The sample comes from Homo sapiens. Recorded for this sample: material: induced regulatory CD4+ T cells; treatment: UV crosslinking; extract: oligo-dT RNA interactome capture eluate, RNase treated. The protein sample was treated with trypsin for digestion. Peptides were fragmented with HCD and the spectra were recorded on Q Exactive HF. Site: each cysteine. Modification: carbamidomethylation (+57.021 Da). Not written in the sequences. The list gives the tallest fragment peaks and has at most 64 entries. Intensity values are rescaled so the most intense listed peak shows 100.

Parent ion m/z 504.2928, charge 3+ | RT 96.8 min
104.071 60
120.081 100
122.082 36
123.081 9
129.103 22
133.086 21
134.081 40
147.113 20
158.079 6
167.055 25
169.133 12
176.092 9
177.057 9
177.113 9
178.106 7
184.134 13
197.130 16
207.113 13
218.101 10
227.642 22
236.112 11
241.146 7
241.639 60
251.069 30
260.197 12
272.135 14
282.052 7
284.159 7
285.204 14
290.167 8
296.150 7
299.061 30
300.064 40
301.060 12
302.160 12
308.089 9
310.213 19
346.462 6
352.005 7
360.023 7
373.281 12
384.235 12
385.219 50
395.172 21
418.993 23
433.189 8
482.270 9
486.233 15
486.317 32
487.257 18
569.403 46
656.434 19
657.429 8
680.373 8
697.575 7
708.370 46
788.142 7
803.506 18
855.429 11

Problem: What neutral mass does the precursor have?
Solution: Using (m/z − 1.00728) × 3, the mass is 1509.857 Da.

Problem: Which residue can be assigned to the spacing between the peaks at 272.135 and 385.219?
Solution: Gap of 113.084 observed, consistent with residue mass 113.084 for leucine or isoleucine (L/I).

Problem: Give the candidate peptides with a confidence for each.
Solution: N[Deamidated]RLPPEFSPVIIK (prob. 0.99)

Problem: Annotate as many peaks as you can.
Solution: Imm-F = 120.081 | b4++ = 241.639 | b3+ = 385.219 | b6+ = 708.370 | y5+ = 569.403 | y1-H2O+ = 129.103 | y1+ = 147.113 | int PVI = 310.213 | y6+ = 656.434 | y7+ = 803.506 | y5++ = 285.204 | b2+ = 272.135 | y2+ = 260.197 | y3+ = 373.281 | b7+ = 855.429 | b4+ = 482.270 | a6+ = 680.373 | b5++ = 290.167 | int SPV = 284.159

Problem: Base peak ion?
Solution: Peak m/z 120.081 -> Imm-F: the immonium ion of phenylalanine.

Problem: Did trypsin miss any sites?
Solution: missed=1; after R2.

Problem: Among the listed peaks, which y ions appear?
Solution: y1, y2, y3, y5, y6 and y7.